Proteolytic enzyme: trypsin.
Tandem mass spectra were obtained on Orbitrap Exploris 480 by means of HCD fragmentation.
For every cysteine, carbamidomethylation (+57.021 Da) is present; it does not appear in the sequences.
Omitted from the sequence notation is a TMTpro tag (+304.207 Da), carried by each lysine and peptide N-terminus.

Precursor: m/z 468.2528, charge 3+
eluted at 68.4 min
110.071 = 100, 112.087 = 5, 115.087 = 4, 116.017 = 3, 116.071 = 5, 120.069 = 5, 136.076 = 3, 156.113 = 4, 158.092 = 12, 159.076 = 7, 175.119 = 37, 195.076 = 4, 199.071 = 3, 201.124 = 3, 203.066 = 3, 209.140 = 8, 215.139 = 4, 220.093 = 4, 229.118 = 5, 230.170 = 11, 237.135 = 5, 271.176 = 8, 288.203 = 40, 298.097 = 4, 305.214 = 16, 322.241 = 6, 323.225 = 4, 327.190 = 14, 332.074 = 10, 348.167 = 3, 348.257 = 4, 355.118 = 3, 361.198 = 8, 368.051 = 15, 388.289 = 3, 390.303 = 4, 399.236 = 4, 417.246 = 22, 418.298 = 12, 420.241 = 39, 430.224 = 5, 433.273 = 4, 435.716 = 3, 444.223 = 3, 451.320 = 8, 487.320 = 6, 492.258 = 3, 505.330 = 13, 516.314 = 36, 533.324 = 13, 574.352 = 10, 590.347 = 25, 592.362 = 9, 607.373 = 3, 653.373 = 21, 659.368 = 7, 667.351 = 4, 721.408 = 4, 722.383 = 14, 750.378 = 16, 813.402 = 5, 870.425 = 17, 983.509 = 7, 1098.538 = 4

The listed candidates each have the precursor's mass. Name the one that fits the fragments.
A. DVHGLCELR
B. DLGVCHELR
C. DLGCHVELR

C fits best. Counting the matched b and y ions gives 6 for A, 11 for B and 16 for C.

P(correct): 99%
Fragment matches: 110.07: imm(H), 112.09: imm(R-NH3), 158.09: y1-NH3, 175.12: y1, 201.12: VE-CO internal, 209.14: HV-CO internal, 229.12: VE internal, 237.14: HV internal, 271.18: y2-NH3, 288.20: y2, 298.10: CH internal, 305.21: intact tag, 327.19: y5 2+, 355.12: GCH internal, 399.24: y3-H2O, 417.25: y3, 420.24: b1, 435.72: y7 2+, 444.22: b5 2+, 492.26: y8 2+, 505.33: a2, 516.31: y4, 533.32: b2, 590.35: b3, 653.37: y5, 722.38: a4, 750.38: b4, 813.40: y6, 870.43: y7, 983.51: y8